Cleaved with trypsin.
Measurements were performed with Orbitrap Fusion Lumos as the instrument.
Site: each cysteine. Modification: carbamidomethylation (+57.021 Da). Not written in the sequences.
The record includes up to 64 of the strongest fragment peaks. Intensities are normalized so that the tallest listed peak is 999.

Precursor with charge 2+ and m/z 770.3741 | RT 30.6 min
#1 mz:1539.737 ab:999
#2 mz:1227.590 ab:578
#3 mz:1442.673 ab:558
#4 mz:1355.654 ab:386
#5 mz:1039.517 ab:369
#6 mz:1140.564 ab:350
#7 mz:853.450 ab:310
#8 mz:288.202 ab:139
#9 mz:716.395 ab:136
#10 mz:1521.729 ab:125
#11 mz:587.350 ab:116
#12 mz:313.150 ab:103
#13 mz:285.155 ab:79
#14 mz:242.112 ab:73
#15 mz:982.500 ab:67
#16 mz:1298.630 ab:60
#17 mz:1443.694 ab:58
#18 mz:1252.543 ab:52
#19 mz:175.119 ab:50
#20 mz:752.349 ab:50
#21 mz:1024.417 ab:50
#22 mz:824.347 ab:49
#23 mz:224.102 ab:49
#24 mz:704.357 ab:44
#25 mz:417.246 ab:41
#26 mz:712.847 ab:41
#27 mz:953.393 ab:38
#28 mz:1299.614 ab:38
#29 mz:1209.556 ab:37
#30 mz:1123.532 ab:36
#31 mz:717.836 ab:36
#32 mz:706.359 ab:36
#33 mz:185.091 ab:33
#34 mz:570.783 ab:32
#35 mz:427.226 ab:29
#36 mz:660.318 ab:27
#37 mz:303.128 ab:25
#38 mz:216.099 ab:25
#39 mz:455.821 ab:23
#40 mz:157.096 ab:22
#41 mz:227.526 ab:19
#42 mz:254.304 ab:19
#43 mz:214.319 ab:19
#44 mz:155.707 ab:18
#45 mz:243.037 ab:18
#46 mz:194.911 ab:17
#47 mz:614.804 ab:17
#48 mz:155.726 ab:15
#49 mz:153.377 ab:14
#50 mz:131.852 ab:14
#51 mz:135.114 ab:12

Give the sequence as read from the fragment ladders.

Charge 2+ and m/z 770.3741 put the neutral mass of the precursor at 1538.734 Da.

Take water plus a proton (19.018) as the start and read the y series from the C-terminus:
y1 175.119: +156.101 = R
y2 288.202: +113.083 = L/I
y3 417.246: +129.044 = E
y5 587.350: +170.104 = perhaps A + V, or G + L/I (order unknown)
y6 716.395: +129.045 = E
y7 853.450: +137.055 = H
y8 982.500: +129.050 = E
y9 1039.517: +57.017 = G
y10 1140.564: +101.047 = T
y11 1227.590: +87.026 = S
y12 1298.630: +71.040 = A
y13 1355.654: +57.024 = G
y14 1442.673: +87.019 = S
From: last y ion; to: whole peptide (MH+); difference: 97.07 = P

Here is the b series, read from the N-terminus and starting from a proton (1.007):
b2 185.091: +184.084 = perhaps P + S (order unknown)
b3 242.112: +57.021 = G
b4 313.150: +71.038 = A
b(n) 824.347: +511.197 = residues not identified by this step
b(n) 953.393: +129.046 = E
b(n) 1024.417: +71.024 = A
b(n) 1252.543: +228.126 = perhaps D + L/I, or E + V (order unknown)
Step from the final b ion to the whole peptide (MH+ - H2O): 269.19 = perhaps L/I + R (order unknown)

Across the two ladders, b 1024.417 to the complement of y 417.246: 99.09 = V

The matched peptide reads PSGASTGEHEAVELR and has a calculated mass of 1538.732 Da. Caveat: nothing in these steps tells L from I.

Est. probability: 99%
Assignments: y1 at 175.119; y2 at 288.202; y3 at 417.246; y5 at 587.350; y6 at 716.395; y7 at 853.450; y7^2 at 427.226; y8 at 982.500; y9 at 1039.517; y10 at 1140.564; y10^2 at 570.783; y11 at 1227.590; y12 at 1298.630; y13 at 1355.654; y14 at 1442.673; b2 at 185.091; b3 at 242.112; b4 at 313.150; b9 at 824.347; b10 at 953.393; b11 at 1024.417; b13 at 1252.543; y10-NH3 at 1123.532; y14-H2O^2 at 712.847; b3-H2O at 224.102; a2 at 157.096; a4 at 285.155; precursor at 1539.737; internal SGA at 216.099; internal SGAS at 303.128